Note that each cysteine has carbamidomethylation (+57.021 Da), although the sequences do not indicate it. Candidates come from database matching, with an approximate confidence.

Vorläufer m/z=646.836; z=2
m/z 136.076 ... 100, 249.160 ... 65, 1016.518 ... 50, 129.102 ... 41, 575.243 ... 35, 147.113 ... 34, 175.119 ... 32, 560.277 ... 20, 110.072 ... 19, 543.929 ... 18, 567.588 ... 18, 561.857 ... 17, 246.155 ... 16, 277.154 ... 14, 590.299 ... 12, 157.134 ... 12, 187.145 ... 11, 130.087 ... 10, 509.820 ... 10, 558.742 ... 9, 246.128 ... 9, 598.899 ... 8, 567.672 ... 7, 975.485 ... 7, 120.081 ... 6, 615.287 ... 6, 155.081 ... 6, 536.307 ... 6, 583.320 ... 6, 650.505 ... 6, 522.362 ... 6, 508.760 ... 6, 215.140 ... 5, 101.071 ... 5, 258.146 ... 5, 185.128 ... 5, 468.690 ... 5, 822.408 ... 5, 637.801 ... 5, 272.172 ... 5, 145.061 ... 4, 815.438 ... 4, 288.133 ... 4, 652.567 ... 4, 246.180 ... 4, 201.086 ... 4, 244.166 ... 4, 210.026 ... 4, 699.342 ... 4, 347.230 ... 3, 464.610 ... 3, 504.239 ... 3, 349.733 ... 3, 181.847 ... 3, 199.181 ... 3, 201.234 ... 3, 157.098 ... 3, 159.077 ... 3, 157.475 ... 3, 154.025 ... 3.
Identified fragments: 147.113 -> y1+ +K, 246.180 -> y2+ +V, 347.230 -> y3+ +T, 815.438 -> y7+, 1016.518 -> y10+ +GSG, 508.760 -> y10++, 590.299 -> y11++ +Y, 277.154 -> b2+ +LY, 129.102 -> y1-H2O+, 130.087 -> y1-NH3+, 249.160 -> a2+, 145.061 -> internal GS, 155.081 -> internal GP, 110.072 -> imm. H, 136.076 -> imm. Y
Candidates:
  LYGSGPYHATVK, 99%
Share of listed intensity explained: 51%; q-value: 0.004; Organism: Trypanosoma brucei; Precursor neutral mass: 1291.657 Da

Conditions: The sample comes from Trypanosoma brucei. Sample details: material: cells; time: bloodstream form. The digestion used trypsin. The mass spectrometer used for acquisition was Q Exactive. Fragments with a clear isotope pattern were recalculated as singly charged ions.